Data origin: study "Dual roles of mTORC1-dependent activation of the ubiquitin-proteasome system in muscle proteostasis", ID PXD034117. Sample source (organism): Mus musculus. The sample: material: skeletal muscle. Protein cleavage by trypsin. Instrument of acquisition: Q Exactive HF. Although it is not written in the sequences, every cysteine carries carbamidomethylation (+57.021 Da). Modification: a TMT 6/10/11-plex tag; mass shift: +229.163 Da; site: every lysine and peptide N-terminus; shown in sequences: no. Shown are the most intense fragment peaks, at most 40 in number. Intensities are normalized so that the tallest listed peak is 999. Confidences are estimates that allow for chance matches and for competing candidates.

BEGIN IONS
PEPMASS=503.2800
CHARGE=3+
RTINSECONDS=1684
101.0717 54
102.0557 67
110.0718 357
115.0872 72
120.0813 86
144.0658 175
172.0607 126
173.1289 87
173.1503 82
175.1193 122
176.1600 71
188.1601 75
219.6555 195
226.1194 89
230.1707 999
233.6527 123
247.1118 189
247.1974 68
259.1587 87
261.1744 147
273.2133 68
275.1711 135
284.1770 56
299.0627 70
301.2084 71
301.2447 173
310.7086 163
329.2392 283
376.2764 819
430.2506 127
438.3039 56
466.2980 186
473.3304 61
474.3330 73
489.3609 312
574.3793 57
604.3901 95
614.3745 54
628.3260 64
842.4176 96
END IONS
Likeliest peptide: VHTVVDRPQPM
Certainty: moderate
Observed mass: 1506.818 Da
Peak assignments:
247.1118,y2
628.3260,y5
842.4176,y7
329.2392,b1
466.2980,b2
233.6527,b2++
284.1770,b3++
275.1711,b3-H2O++
301.2447,a1
438.3039,a2
101.0717,Imm-Q
110.0718,Imm-H
230.1707,tag ion